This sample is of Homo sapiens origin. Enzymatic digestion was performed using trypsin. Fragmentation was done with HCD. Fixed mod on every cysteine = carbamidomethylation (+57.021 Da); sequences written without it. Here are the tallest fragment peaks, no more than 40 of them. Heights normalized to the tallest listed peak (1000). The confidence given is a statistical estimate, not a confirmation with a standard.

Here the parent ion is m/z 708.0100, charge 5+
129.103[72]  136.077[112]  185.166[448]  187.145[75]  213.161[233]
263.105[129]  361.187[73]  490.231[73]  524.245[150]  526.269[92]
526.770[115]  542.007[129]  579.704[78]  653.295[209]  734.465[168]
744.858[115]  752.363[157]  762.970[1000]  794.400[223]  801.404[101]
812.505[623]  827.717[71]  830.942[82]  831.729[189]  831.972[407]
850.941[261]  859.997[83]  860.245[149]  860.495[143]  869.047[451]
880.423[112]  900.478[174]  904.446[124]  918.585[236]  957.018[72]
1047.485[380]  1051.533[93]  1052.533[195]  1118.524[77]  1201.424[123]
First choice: VLEDSDLKKSDIDEIVLVGGSTRIPKIQQLVK (90%)
Modified residues: none
Elemental formula: C156H271N41O51
Calculated monoisotopic mass: 3534.9873 Da
Matched intensity: 53%
Bond coverage: 8 of 31
Protein match: Endoplasmic reticulum chaperone BiP (HSPA5, P11021)
Taxon: Homo sapiens
Neutral mass: 3535.014 Da
Order not fixed by the main ion series: V1-L2, E3-K8, K9-E14, G20-K32
Fragment annotation: y_1-H2O (129.103), a_2 (185.166), b_2 (213.161), y_15 3+ (542.007), y_16 3+ (579.704), y_13 2+ (734.465), y_14 2+ (762.970), b_14 2+ (794.400), y_15 2+ (812.505), b_15 2+ (850.941), y_16 2+ (869.047), b_8 (900.478), y_17 2+ (918.585), b_17 2+ (957.018)